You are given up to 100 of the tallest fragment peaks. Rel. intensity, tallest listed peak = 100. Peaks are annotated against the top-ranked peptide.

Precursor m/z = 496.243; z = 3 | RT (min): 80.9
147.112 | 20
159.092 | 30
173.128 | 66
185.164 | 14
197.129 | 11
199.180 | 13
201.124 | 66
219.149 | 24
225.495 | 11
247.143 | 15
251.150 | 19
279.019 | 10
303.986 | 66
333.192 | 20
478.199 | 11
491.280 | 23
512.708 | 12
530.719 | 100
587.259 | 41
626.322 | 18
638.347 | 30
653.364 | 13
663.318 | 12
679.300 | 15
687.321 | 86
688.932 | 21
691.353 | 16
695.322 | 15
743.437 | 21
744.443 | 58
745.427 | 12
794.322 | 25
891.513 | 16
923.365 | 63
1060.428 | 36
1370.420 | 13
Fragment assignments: y1 147.112 | y2 333.192 | y4 679.300 | y5 794.322 | y6 923.365 | y7 1060.428 | y7++ 530.719 | y8++ 587.259 | y10++ 687.321 | b2 201.124 | a2 173.128 | internal LH 251.150 | imm(W) 159.092
Match: ISILHEDWC(cam)WK
Assignment confidence: 99%
Mods: carbamidomethylation on C9
Matched intensity: 56%
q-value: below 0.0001

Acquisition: In terms of species, the sample is from Bos taurus. Recorded for this sample: material: testes parenchyma. The protease used was trypsin. Note that the data were acquired on Q Exactive with HCD fragmentation.